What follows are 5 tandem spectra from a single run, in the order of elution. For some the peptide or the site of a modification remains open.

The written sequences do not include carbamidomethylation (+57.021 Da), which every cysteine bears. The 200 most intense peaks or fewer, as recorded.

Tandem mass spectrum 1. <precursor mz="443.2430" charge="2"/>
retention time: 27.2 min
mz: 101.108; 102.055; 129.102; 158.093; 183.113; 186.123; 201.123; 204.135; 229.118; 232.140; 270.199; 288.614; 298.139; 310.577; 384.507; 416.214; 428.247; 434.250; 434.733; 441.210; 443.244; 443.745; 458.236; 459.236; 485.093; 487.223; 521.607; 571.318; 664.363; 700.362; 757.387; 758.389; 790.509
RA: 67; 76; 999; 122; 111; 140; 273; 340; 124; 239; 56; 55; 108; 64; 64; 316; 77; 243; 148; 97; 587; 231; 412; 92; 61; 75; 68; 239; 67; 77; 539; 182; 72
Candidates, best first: {"KGELPEGR": "confident"}
Molecular formula: C37H64N12O13; Precursor mass error: -0.2 ppm; Explained intensity: 53%; Precursor neutral mass: 884.471 Da
Assignments: a1 = 101.108; imm. E = 102.055; y1-NH3 = 158.093; b2 = 186.123; y2 = 232.140; b3-NH3 = 298.139; b4 = 428.247; prec-NH3++ = 434.733; y4-NH3 = 441.210; prec++ = 443.244; prec++ iso1 = 443.745; y4 = 458.236; y4 iso1 = 459.236; y5 = 571.318; y6 = 700.362; y7 = 757.387; y7 iso1 = 758.389

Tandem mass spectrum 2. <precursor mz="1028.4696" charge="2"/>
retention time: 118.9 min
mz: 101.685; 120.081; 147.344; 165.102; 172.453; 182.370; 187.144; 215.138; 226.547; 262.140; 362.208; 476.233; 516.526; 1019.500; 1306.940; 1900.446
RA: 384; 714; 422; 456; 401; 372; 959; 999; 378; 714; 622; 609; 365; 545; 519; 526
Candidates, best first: {"TLFCGDQSQSSLQQDVDK": "fairly confident"}
Molecular formula: C84H134N24O34S; Precursor mass error: +1.5 ppm; Explained intensity: 57%; Organism: Physcomitrium patens; Precursor neutral mass: 2054.925 Da
Assignments: imm. F = 120.081; a2 = 187.144; b2 = 215.138; y2 = 262.140; b3 = 362.208; y4 = 476.233; y9 = 1019.500

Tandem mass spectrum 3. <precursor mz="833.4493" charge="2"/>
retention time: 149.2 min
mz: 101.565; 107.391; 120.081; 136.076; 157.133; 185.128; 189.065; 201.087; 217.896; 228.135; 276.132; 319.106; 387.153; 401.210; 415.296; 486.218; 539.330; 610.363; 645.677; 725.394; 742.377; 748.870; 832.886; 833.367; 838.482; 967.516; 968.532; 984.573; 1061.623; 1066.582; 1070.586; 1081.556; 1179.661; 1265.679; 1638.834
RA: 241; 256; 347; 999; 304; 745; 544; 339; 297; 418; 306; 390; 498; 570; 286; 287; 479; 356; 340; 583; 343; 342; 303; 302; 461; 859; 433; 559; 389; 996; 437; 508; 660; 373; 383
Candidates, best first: {"DATIAINELPQVPER": "fairly confident", "AEGEVIVEDIAPGPLR picked at isotope +1": "doubtful"}
The evidence is split between these peptides.
Molecular formula: C72H120N20O25; Precursor mass error: +6.4 ppm; Explained intensity: 21%; Organism: Physcomitrium patens; Precursor neutral mass: 1664.884 Da
Assignments (best match): b4 = 401.210; y6 = 725.394; y7 = 838.482; y8 = 967.516; y9 = 1081.556; b12 = 1265.679

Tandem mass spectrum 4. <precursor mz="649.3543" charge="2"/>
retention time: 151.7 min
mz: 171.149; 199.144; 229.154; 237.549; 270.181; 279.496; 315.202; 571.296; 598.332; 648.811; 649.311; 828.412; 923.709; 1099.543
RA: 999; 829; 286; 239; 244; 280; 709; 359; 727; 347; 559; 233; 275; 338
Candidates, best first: {"VVAADMIPWPAK": "fairly confident"}
Molecular formula: C61H96N14O15S; Precursor mass error: +3.1 ppm; Explained intensity: 60%; Organism: Physcomitrium patens; Precursor neutral mass: 1296.694 Da
Assignments: a2 = 171.149; b2 = 199.144; b3 = 270.181; y3 = 315.202; y5 = 598.332; y10 = 1099.543

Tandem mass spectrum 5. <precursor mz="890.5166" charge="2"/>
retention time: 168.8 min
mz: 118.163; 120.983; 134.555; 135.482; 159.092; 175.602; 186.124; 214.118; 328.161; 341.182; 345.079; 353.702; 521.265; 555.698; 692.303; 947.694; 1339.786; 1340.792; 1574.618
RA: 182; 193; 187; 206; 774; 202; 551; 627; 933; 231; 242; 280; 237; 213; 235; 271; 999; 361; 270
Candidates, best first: {"NVNLPGVVVDLPTITTK": "tentative"}
Precursor neutral mass: 1779.019 Da
Assignments: a2 = 186.124; b2 = 214.118; b3 = 328.161; b5-NH3 = 521.265; y13 = 1339.786; y13 iso1 = 1340.792

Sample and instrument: organism=Physcomitrium patens. The study asks how loss of the plastid/mitochondrial glutathione reductase GR1 affects the moss proteome and redox balance. Wild-type background (redox sensor line) and gr1 knockout protonema were metabolically labelled with 15N and mixed, under low light or after 1 h of high light, with one label swap per light condition. Sample details: material: protonema; treatment: low light; mixed genotypes: wild type background (plastid roGFP2 sensor line) and gr1 knockout. Peptides were produced with trypsin as the protease. Run on Q Exactive, fragmented with HCD.